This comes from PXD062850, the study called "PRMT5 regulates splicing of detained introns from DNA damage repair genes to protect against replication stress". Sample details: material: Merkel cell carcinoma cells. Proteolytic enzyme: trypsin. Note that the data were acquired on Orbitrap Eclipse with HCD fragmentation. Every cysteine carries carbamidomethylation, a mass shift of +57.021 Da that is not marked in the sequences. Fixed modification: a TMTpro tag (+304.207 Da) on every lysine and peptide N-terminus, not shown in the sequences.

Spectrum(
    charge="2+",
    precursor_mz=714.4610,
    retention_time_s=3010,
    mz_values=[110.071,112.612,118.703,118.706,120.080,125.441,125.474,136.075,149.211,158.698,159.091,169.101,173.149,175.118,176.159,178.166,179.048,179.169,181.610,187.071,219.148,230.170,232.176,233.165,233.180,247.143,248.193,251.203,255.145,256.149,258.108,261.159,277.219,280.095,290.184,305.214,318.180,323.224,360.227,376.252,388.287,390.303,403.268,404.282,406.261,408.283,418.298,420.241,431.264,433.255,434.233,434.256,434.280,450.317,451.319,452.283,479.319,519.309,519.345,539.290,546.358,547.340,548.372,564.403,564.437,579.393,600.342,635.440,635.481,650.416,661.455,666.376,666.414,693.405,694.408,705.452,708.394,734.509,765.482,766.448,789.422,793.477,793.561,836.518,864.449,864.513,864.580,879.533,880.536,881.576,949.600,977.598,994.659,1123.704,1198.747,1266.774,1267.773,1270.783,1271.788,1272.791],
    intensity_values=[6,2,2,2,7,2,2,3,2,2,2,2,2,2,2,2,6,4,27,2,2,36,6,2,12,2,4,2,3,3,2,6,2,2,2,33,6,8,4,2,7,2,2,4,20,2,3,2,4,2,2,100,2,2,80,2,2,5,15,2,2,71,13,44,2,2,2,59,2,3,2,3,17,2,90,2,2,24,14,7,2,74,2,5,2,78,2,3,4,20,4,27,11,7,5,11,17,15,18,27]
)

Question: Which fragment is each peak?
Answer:
m/z 120.080: Imm-F
m/z 219.148: int FV-CO
m/z 233.165: int IF-CO
m/z 247.143: int FV
m/z 261.159: int IF
m/z 305.214: cleaved tag
m/z 318.180: int FVA
m/z 360.227: int IFV
m/z 406.261: a(1)+
m/z 431.264: int IFVA
m/z 434.256: b(1)+
m/z 451.319: y(1)+
m/z 519.345: a(2)+
m/z 547.340: b(2)+
m/z 564.403: y(2)+
m/z 635.440: y(3)+
m/z 666.414: a(3)+
m/z 694.408: b(3)+
m/z 705.452: prec-H2O++
m/z 734.509: y(4)+
m/z 765.482: a(4)+
m/z 793.477: b(4)+
m/z 836.518: a(5)+
m/z 864.513: b(5)+
m/z 881.576: y(5)+
m/z 949.600: a(6)+
m/z 977.598: b(6)+
m/z 994.659: y(6)+

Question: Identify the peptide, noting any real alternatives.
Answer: {"EIFVAIK": 0.99}

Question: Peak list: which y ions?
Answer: y1, y2, y3, y4, y5 and y6.

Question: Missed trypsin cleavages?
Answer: Missed cleavages: none.

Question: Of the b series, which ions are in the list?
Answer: b1, b2, b3, b4, b5 and b6.